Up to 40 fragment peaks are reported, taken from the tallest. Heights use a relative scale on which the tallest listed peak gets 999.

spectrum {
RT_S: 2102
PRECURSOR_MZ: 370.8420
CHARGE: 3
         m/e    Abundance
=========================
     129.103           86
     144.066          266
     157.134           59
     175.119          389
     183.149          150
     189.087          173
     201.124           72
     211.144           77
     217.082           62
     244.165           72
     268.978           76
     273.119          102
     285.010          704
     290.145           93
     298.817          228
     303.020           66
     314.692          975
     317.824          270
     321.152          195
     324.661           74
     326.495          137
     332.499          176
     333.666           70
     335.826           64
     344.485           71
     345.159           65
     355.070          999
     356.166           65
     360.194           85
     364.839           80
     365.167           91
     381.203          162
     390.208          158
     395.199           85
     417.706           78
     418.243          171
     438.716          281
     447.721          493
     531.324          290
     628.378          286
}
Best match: DTDLPLKDR plus a calcium ion in place of two protons (+37.947 Da), site not determined, probability 90%
Species: Marchantia polymorpha
Marked peaks:
y1: 175.119
internal LP-CO: 183.149
a2: 189.087
internal LP: 211.144
b2: 217.082
y2-NH3: 273.119
y2: 290.145
y7(3+): 298.817
y5(2+): 314.692
y8(3+): 332.499
precursor-H2O(3+): 364.839
precursor-NH3(3+): 365.167
y3: 418.243
y7-H2O(2+): 438.716
y7(2+): 447.721
y4: 531.324
y5: 628.378

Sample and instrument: Sample: Marchantia polymorpha. Thalli with rhizoids ground, urea/DTT extraction, chloroform-methanol precipitation, trypsin digest; pooled library SCX StageTip fractionation; EASY-nLC 1200 C18 nanoLC, Q Exactive Plus, data-dependent Top15 HCD. The sample: run type: fraction series; material: thallus with rhizoids; pooled conditions: Tak-1, Tak-2, Mpfer-1, Mpmri-1; extract: strong cation exchange fractionation; fraction: SCX fraction 5. The peptides come from proteins digested with trypsin. Fragmentation: HCD; instrument: Q Exactive Plus.